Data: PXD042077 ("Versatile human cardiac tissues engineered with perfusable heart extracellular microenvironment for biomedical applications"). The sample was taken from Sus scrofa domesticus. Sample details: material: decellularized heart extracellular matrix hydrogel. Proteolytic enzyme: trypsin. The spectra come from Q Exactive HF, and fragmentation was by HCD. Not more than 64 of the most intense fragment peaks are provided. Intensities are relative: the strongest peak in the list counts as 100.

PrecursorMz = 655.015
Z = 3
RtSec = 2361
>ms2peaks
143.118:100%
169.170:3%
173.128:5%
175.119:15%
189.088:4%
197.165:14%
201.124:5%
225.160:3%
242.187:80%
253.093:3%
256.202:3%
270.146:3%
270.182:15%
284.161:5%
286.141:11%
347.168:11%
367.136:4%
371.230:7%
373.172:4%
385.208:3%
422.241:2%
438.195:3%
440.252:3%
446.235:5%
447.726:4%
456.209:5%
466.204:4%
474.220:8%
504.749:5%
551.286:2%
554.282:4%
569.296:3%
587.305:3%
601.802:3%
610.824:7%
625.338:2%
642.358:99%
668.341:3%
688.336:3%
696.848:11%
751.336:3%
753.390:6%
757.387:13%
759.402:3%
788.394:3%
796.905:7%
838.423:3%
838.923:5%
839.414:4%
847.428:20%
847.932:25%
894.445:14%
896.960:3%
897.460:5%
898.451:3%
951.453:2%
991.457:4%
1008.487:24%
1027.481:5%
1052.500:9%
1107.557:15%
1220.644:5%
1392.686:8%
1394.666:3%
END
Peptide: [Carbamidomethyl]-LVTSIGDIVNHDPVVGDR - more likely than not
Labelled peaks: 143.118 = a1, 173.128 = int. VT-CO, 175.119 = y1, 189.088 = int. TS, 201.124 = int. VT, 242.187 = a2, 253.093 = int. HD, 270.182 = b2, 286.141 = int. IGD, 347.168 = y3, 367.136 = int. NHD, 371.230 = b3, 373.172 = int. SIGD, 385.208 = int. GDIV, 440.252 = b4-H2O, 446.235 = y4, 447.726 = y8^2, 466.204 = int. VNHD, 504.749 = y9^2, 554.282 = y10^2, 610.824 = y11^2, 625.338 = y6-NH3, 642.358 = y6, 668.341 = y12^2, 688.336 = y13-NH3^2, 696.848 = y13^2, 753.390 = y14^2, 757.387 = y7, 759.402 = b14^2, 788.394 = y15-NH3^2, 796.905 = y15^2, 838.423 = y16-H2O^2, 838.923 = y16-NH3^2, 847.428 = y16^2, 847.932 = y16^2 isotope, 894.445 = y8, 896.960 = y17^2, 897.460 = y17^2 isotope, 991.457 = y9-NH3, 1008.487 = y9, 1107.557 = y10, 1220.644 = y11, 1392.686 = y13